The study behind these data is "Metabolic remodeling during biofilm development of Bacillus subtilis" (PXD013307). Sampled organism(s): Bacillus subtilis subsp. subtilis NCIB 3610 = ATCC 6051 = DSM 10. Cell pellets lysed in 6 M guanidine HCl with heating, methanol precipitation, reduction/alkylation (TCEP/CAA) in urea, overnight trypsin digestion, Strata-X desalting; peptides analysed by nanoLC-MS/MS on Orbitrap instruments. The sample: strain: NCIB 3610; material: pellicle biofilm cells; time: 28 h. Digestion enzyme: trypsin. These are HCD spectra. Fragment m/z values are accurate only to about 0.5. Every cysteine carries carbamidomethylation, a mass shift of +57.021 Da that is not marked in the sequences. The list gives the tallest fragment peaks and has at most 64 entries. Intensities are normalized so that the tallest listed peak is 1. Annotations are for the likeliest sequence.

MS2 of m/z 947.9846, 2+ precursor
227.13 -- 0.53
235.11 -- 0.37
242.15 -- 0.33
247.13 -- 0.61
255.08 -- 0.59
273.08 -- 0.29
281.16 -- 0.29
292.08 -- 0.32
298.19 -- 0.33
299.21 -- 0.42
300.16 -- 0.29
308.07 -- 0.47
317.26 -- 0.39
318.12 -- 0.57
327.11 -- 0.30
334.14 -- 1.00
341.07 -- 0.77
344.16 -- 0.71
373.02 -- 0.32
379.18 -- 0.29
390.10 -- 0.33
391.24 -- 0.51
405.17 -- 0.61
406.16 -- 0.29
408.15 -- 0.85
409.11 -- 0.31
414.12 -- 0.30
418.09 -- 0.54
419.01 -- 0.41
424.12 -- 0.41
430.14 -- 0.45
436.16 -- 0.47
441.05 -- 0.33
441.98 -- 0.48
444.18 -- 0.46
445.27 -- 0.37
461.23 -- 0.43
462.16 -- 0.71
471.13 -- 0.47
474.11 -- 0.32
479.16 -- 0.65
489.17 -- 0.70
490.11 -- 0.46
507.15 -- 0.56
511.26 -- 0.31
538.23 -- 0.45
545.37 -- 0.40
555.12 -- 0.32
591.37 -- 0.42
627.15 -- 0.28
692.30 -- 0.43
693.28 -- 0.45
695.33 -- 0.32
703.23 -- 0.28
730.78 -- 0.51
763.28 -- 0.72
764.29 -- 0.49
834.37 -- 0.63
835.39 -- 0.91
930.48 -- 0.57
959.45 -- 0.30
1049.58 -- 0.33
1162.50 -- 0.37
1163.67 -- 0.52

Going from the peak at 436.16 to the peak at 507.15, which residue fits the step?
Between the peaks lies a gap of 70.99, matching alanine (A), for which the residue mass is 71.04.

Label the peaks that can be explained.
{"317.26": "y3", "430.14": "y4", "545.37": "y5", "692.30": "y6", "763.28": "y7", "834.37": "y8", "1162.50": "y11", "273.08": "b4", "436.16": "b5", "507.15": "b6", "255.08": "b4-H2O", "418.09": "b5-H2O", "489.17": "b6-H2O"}

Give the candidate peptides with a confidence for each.
GASGYAPENTIAAFDLAVK
ID confidence: 99%

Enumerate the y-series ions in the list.
y3, y4, y5, y6, y7, y8 and y11.

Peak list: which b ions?
b4, b5 and b6.

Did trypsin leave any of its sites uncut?
There are none.

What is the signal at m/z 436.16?
The identity of the m/z 436.16 peak is b5: the first 5 residues (GASGY), charge 1+.